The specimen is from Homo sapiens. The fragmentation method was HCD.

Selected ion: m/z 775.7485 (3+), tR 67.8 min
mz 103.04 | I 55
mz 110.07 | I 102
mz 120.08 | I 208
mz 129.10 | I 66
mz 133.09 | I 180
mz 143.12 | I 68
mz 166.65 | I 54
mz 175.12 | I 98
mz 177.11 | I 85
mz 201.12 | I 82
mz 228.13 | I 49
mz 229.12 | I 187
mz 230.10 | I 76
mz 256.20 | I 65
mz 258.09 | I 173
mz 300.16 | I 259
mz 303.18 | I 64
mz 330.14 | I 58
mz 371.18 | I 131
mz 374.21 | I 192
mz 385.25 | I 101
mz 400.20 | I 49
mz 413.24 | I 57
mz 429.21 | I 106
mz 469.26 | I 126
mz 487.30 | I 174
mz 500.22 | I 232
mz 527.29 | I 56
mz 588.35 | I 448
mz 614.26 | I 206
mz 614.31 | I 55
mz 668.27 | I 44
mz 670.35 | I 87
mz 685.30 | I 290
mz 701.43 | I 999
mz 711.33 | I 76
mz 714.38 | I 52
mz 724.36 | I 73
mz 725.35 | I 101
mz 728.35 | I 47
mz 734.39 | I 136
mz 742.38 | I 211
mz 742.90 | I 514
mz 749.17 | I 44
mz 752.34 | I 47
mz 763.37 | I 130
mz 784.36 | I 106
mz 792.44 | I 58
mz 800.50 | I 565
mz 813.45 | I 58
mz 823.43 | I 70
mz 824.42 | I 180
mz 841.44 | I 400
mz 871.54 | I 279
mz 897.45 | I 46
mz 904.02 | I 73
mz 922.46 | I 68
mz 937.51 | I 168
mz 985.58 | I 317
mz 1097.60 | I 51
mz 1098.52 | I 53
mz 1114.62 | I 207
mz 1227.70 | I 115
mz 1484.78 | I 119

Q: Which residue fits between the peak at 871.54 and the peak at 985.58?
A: The gap comes to 114.04. The residue that fits is asparagine (N), residue mass 114.04.

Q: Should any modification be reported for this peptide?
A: Yes, the peptide bears carbamidomethylation on C11.

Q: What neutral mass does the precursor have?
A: Subtract 1.00728 from the m/z and multiply the result by 3: 2324.224 Da.

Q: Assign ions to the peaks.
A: 175.12 is y1+ +R | 303.18 is y2+ +Q | 374.21 is y3+ +A | 487.30 is y4+ +L | 588.35 is y5+ +T | 701.43 is y6+ +I | 800.50 is y7+ +V | 871.54 is y8+ +A | 985.58 is y9+ +N | 1114.62 is y10+ +E | 1227.70 is y11+ +L | 1484.78 is y13+ +PC[+57.0215] | 742.90 is y13++ | 792.44 is y14++ +V | 229.12 is b2+ +VE | 300.16 is b3+ +A | 413.24 is b4+ +I | 527.29 is b5+ +N | 614.31 is b6+ +S | 742.38 is b8+ +GA | 841.44 is b9+ +V | 1098.52 is b11+ +PC[+57.0215] | 1097.60 is y10-NH3+ | 734.39 is y13-NH3++ | 724.36 is b8-H2O+ | 725.35 is b8-NH3+ | 823.43 is b9-H2O+ | 824.42 is b9-NH3+ | 201.12 is a2+ | 385.25 is a4+ | 714.38 is a8+ | 813.45 is a9+ | 228.13 is int IN | 230.10 is int PC[+57.0215]-CO | 258.09 is int PC[+57.0215] | 330.14 is int NSGA | 371.18 is int PC[+57.0215]L | 500.22 is int PC[+57.0215]LE | 614.26 is int PC[+57.0215]LEN | 685.30 is int PC[+57.0215]LENA

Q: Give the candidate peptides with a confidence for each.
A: VEAINSGAVPC[+57.0215]LENAVITLAQR
Reliability: near certain

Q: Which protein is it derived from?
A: Guanylate-binding protein 6 (GBP6, Q6ZN66), residues 300 to 321.

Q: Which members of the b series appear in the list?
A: b2, b3, b4, b5, b6, b8, b9 and b11.

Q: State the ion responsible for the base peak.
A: The peak at m/z 701.43 is y6+: the last 6 residues (ITLAQR), charge 1+.

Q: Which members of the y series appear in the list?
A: y1, y2, y3, y4, y5, y6, y7, y8, y9, y10, y11, y13 and y14.